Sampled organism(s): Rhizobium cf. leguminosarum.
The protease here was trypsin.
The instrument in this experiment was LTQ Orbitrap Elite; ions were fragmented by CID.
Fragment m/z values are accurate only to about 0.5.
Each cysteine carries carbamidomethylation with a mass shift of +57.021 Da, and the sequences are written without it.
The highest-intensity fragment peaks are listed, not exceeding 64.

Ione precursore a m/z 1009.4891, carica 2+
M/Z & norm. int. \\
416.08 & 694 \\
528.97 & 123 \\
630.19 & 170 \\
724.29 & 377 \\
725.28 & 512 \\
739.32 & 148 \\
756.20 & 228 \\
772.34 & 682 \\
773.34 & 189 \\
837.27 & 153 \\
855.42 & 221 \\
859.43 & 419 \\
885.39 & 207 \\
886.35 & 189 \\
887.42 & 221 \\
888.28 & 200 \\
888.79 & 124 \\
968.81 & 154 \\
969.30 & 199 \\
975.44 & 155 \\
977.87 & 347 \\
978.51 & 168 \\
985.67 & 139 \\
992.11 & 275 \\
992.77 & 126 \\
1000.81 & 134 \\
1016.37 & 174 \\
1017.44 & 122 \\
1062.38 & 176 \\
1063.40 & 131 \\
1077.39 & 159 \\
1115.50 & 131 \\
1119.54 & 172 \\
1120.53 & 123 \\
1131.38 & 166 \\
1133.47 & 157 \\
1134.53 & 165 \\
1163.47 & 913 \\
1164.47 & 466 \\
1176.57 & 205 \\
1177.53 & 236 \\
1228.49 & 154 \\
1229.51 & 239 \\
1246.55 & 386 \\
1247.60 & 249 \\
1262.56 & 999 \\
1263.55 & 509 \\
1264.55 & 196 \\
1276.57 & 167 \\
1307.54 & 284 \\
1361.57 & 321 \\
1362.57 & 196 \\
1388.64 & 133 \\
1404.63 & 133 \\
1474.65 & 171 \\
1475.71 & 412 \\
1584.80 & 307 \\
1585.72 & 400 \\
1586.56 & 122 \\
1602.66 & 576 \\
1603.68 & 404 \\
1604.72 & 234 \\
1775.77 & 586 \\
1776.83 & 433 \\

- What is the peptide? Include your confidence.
  APTSWNVVFEEQTLPDGK
Confidence in the match: fairly confident, 90%
Runners-up: n/a

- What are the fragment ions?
  m/z 416.08: y4
m/z 630.19: y6
m/z 739.32: b7-NH3
m/z 756.20: b7
m/z 837.27: b8-H2O
m/z 855.42: b8
m/z 887.42: y8
m/z 1016.37: y9
m/z 1017.44: y9 iso1
m/z 1131.38: b10
m/z 1163.47: y10
m/z 1164.47: y10 iso1
m/z 1262.56: y11
m/z 1263.55: y11 iso1
m/z 1361.57: y12
m/z 1362.57: y12 iso1
m/z 1388.64: b12
m/z 1475.71: y13
m/z 1602.66: b14
m/z 1603.68: b14 iso1